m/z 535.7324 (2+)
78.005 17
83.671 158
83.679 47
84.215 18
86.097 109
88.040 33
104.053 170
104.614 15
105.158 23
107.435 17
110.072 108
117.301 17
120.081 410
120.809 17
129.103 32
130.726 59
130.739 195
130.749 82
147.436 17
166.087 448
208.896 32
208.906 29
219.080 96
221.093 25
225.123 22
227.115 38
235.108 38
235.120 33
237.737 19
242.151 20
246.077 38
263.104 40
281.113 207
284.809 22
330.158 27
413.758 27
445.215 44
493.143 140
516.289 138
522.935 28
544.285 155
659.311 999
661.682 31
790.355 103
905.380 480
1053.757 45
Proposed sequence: SRSNVDMDF (confidence 0.99)
Chemical formula: C43H67N13O17S
Calculated mass: 1069.4499 Da
Precursor error: +0.4 ppm
Bond coverage: 5 of 8
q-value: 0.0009
Source protein: Coagulation factor XIII A chain (F13A1, P00488)
Residues whose order the peaks leave open: S1-N4
Peak identities: 88.04: D immonium, 104.05: M immonium, 120.08: F immonium, 166.09: y1, 227.12: b2-NH3, 263.10: y2-H2O, 281.11: y2, 330.16: b6++, 445.22: b4, 516.29: a5, 544.29: b5, 659.31: b6, 790.36: b7, 905.38: b8

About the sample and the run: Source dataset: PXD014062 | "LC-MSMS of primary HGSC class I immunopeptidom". Biological source: Homo sapiens. Measurement was carried out with no protease digestion. Analysis was carried out on Q Exactive HF.